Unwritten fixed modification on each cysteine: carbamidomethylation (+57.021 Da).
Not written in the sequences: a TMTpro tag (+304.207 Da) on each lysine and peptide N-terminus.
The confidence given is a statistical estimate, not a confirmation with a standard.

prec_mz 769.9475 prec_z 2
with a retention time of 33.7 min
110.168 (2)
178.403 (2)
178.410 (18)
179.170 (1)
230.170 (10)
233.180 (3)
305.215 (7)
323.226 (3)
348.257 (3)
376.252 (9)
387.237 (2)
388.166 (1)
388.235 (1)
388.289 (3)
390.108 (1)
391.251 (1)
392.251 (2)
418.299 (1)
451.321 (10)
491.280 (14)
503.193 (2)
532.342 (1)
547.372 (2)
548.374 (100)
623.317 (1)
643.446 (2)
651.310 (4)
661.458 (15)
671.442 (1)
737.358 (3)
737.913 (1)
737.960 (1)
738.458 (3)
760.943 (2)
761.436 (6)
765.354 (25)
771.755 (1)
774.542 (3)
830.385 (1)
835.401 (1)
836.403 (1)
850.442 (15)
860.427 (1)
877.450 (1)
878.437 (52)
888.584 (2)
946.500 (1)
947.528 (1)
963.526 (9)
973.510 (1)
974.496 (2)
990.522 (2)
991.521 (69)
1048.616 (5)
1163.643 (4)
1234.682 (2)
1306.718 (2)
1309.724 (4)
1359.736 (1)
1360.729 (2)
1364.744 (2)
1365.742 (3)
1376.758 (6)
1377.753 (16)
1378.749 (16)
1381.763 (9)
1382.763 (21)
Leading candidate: ADCNLLPK [0.99]
Modified residues: only the fixed ones; Chemical formula: C55[13C]14H117N13[15N]4O19S; Error: +1.4 ppm; Intensity explained: 70%; Cleavages seen: 7 of 7; Observed mass: 1537.880 Da; Cleavage: one end was not made by the enzyme; Order taken from the database: none
Interpreted peaks: 451.321 y1, 548.374 y2, 661.458 y3, 774.542 y4, 888.584 y5, 1048.616 y6, 1163.643 y7, 376.252 b1, 491.280 b2, 651.310 b3, 765.354 b4, 878.437 b5, 991.521 b6, 643.446 y3-H2O, 860.427 b5-H2O, 973.510 b6-H2O, 974.496 b6-NH3, 348.257 a1, 623.317 a3, 737.358 a4, 850.442 a5, 963.526 a6, 760.943 precursor-H2O++, 761.436 precursor-NH3++, 388.166 int. CNL, 390.108 int. DCN, 503.193 int. DCNL, 305.215 intact tag

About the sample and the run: The sample under study is from Homo sapiens. HCT116 NP-40 lysates treated 30 min with 1 mM metabolite or water, heated 48-58 °C, soluble fraction pooled, SP3 trypsin/LysC digestion, TMTpro labelling, basic RP fractionation (12 fractions), nanoLC-MS/MS on Orbitrap Fusion Lumos, HCD MS2. The sample: strain: HCT116; material: cell lysate; extract: soluble fraction after 48-58 °C heat gradient; multiplexed treatments: water control, O-acetyl-ADP-ribose, ADP-ribose, nicotinamide, NAD, AMP (1 mM each). Proteins were cut into peptides with trypsin. Mass spectrometer: Orbitrap Fusion Lumos. Fragmentation method: HCD.